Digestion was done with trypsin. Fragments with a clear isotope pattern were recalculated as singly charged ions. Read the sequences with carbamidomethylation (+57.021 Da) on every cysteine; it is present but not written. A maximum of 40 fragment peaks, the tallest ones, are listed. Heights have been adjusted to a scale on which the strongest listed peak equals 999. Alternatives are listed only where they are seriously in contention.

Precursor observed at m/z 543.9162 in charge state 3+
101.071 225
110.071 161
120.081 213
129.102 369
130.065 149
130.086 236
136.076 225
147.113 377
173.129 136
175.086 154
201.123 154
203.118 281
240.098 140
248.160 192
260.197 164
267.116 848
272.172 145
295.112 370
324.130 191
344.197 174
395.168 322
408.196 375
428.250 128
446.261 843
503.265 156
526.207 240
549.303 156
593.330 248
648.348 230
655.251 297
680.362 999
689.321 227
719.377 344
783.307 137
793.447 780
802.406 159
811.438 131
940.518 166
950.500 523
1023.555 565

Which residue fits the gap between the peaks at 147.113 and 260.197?
The residue matching the gap of 113.084 is leucine or isoleucine (L/I), residue mass 113.084.

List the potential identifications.
DAHAMEQQAEQMLK
Est. probability: 0.99

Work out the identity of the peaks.
101.071: imm(Q) | 110.071: imm(H) | 129.102: y1-H2O | 130.086: y1-NH3 | 147.113: y1 | 260.197: y2 | 324.130: b3 | 395.168: b4 | 526.207: b5 | 655.251: b6 | 719.377: y6 | 783.307: b7

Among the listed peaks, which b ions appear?
b3, b4, b5, b6 and b7.

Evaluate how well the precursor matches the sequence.
The calculated value is m/z 543.9168, and the resulting error is -1.2 ppm.

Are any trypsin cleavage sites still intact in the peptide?
There are none.